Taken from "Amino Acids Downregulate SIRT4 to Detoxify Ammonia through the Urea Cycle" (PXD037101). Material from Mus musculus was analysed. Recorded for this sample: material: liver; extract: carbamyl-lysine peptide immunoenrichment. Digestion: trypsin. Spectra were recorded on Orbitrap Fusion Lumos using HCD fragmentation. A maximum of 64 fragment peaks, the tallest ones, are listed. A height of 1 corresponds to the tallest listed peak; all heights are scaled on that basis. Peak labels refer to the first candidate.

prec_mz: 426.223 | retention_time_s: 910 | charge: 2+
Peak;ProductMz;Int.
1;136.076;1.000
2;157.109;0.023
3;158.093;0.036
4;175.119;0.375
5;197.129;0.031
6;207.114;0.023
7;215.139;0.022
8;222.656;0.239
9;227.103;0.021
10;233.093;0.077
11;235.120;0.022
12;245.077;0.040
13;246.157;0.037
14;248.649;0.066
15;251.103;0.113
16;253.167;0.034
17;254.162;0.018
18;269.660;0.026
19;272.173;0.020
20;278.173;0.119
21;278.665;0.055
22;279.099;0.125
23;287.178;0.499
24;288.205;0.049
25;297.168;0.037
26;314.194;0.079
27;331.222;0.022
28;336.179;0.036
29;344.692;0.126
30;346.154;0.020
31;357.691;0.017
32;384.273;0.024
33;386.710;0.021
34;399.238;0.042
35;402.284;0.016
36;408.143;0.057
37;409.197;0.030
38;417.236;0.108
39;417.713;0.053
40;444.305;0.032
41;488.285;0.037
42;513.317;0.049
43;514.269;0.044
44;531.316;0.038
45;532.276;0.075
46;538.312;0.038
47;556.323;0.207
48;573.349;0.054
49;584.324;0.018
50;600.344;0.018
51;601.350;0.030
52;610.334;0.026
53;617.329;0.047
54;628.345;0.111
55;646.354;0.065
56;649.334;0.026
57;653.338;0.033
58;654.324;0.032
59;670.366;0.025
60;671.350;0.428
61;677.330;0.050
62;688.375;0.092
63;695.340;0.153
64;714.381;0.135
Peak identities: 175.119 [y1 +R], 246.157 [y2 +A], 488.285 [y4 +LE], 617.329 [y5 +E], 714.381 [y6 +P], 357.691 [y6++], 235.120 [b2 +HP], 677.330 [b6], 157.109 [y1-H2O], 158.093 [y1-NH3], 346.154 [b3-H2O], 649.334 [a6], 417.713 [precursor-NH3++]
Plausible peptides:
- HPELEAR 90%
Mods: none
Explained intensity: 16%
Cleavages seen: 5 of 6
Stretches of unproven order: L4-E5